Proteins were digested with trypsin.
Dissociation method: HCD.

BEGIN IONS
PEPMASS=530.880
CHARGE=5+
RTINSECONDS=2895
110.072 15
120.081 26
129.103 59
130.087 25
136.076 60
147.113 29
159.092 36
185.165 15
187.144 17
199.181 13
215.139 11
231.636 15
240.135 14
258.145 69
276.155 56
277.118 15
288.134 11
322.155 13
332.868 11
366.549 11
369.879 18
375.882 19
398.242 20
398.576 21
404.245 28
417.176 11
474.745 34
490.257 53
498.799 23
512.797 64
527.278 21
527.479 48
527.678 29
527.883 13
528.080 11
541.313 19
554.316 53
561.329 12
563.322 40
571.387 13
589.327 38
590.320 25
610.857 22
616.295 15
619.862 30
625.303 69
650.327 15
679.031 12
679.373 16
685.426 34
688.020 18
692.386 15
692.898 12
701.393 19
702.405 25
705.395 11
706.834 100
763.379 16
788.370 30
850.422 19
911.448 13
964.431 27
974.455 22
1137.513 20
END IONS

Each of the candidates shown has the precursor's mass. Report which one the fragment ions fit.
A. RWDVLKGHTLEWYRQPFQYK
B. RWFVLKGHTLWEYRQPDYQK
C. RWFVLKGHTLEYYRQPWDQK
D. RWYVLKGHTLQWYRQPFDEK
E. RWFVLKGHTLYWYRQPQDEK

Chosen: E (RWFVLKGHTLYWYRQPQDEK).

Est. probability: 0.99
Peak annotations: y(10)^2+ (706.834); y(9)^2+ (625.303); y(2)-18 (258.145); b(8)^2+ (512.797); imm(Y) (136.076); y(1)-18 (129.103); y(2) (276.155); b(3) (490.257); b(9)-18^2+ (554.316); precursor-17^5+ (527.479); b(9)^2+ (563.322); b(4) (589.327); imm(W) (159.092); b(10)^2+ (619.862); precursor-17^5+ isotope (527.678); y(1) (147.113); imm(F) (120.081); b(5) (702.405); y(1)-17 (130.087); b(10)-18^2+ (610.857); precursor-18^5+ (527.278); b(9)^3+ (375.882); b(11)^2+ (701.393); y(16)^3+ (688.020); int. TL-28 (187.144); y(11)^2+ (763.379); y(5) (616.295); y(15)^3+ (650.327); b(11)-18^2+ (692.386); imm(H) (110.072); precursor-17^5+ 2nd isotope (527.883); a(4) (561.329); b(15)^3+ (679.031); int. TL (215.139); precursor-17^5+ 3rd isotope (528.080)